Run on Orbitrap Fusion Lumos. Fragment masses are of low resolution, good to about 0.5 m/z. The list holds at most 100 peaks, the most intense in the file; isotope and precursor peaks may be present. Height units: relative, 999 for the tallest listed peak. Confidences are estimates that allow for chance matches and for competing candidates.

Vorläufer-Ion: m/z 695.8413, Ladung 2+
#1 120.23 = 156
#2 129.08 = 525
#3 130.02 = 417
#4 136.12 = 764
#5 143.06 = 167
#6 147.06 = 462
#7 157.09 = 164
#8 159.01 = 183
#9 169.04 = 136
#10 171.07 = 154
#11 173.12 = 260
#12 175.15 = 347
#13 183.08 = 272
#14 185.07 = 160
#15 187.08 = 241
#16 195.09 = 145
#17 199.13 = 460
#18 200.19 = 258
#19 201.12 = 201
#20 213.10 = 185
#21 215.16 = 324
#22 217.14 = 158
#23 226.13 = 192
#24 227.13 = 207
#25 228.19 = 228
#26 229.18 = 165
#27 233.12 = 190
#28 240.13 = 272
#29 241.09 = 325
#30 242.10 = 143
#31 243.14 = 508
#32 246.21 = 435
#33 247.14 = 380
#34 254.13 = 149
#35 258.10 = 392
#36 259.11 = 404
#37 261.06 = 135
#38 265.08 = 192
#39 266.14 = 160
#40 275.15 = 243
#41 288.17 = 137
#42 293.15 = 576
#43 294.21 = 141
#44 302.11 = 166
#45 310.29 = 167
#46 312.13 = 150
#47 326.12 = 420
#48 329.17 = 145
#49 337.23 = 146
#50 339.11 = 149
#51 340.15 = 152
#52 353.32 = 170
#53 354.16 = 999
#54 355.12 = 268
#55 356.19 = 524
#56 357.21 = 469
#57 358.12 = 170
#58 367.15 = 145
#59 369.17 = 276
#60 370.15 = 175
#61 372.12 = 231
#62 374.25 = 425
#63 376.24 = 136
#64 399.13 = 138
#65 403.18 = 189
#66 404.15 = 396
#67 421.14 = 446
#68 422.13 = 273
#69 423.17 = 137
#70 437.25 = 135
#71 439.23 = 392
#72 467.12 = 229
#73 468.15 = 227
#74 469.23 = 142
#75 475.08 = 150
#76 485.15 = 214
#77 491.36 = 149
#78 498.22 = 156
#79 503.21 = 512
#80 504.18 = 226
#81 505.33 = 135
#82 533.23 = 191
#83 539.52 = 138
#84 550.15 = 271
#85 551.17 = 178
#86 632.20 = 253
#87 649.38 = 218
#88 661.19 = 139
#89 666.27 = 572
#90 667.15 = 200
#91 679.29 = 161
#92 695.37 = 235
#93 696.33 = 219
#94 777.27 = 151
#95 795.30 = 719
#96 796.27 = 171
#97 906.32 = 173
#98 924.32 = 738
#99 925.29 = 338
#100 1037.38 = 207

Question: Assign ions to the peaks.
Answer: {"147.06": "y1 +K", "246.21": "y2 +V", "374.25": "y3 +Q", "503.21": "y4 +E", "666.27": "y5 +Y", "795.30": "y6 +E", "924.32": "y7 +E", "1037.38": "y8 +L", "241.09": "b2 +[Ammonia-loss]-QE", "354.16": "b3 +L", "467.12": "b4 +L", "129.08": "y1-H2O", "356.19": "y3-H2O", "777.27": "y6-H2O", "906.32": "y7-H2O", "213.10": "a2", "326.12": "a3", "439.23": "a4", "136.12": "Imm-Y", "355.12": "b3 isotope", "504.18": "y4 isotope", "667.15": "y5 isotope", "796.27": "y6 isotope", "925.29": "y7 isotope"}

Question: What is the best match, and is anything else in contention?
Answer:
* [Ammonia-loss]-QELLEEYEQVK | confident

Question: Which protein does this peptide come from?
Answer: Katanin p60 ATPase-containing subunit A-like 1 (Katnal1, Q8K0T4), residues 57 to 67.